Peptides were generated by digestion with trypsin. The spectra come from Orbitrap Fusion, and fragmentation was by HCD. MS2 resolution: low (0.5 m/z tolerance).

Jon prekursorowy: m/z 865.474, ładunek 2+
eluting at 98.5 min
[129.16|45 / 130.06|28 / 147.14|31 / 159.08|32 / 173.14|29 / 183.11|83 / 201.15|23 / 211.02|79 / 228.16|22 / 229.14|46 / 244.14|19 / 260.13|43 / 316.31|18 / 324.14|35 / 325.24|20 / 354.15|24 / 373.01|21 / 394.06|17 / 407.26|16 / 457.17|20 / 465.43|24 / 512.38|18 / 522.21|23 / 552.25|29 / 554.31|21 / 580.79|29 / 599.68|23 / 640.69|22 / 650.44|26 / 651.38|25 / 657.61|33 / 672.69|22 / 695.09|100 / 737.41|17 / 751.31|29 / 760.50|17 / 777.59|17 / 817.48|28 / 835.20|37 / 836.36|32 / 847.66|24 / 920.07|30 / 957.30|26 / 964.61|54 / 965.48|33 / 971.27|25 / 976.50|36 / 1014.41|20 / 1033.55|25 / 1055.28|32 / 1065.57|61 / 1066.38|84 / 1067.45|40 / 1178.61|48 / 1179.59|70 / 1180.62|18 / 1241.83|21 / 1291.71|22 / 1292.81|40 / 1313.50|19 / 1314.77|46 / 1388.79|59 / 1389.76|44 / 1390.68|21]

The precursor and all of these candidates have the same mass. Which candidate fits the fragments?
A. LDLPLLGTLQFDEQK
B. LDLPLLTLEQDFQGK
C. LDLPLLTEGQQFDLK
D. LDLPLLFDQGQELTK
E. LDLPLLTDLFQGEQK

Choice C (LDLPLLTEGQQFDLK). Matched ions (b and y): 9 for A, 10 for B, 14 for C, 10 for D and 10 for E.

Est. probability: 0.99
Peak identities: 129.16 y1-H2O; 147.14 y1; 201.15 a2; 229.14 b2; 260.13 y2; 324.14 b3-H2O; 522.21 y4; 552.25 b5; 580.79 y10-H2O^2+; 650.44 y5; 695.09 y12^2+; 760.50 y6-H2O; 817.48 y7-H2O; 964.61 y8; 965.48 y8 iso1; 1065.57 y9; 1178.61 y10; 1291.71 y11; 1388.79 y12; 1389.76 y12 iso1